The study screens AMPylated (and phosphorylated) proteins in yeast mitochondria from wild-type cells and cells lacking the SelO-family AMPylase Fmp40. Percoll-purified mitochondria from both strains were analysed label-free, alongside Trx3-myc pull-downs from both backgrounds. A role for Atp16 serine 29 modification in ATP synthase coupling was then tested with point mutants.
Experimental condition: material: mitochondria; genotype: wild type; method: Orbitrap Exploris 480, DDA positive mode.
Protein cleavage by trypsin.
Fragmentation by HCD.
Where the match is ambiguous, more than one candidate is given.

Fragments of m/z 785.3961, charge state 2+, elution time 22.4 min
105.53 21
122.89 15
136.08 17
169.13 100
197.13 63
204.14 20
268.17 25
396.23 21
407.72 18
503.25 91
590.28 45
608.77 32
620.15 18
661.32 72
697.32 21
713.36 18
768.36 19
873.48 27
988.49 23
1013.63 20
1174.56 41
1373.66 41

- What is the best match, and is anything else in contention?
  PVAQGEDVIASPSDGK
Reliability: confident

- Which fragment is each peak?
  169.13 = a2 | 197.13 = b2 | 204.14 = y2 | 268.17 = b3 | 396.23 = b4 | 503.25 = y5 | 590.28 = y6 | 661.32 = y7 | 697.32 = b7 | 873.48 = y9 | 1174.56 = y12 | 1373.66 = y14

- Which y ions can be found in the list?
  y2, y5, y6, y7, y9, y12 and y14.

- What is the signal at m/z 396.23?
  Ion: b4. m/z: 396.23. Corresponds to the first 4 residues (PVAQ), charge 1+.

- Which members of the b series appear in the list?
  b2, b3, b4 and b7.

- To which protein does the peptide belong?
  Phosphatidylserine decarboxylase proenzyme 1, mitochondrial (PSD1, P39006), residues 197 to 212.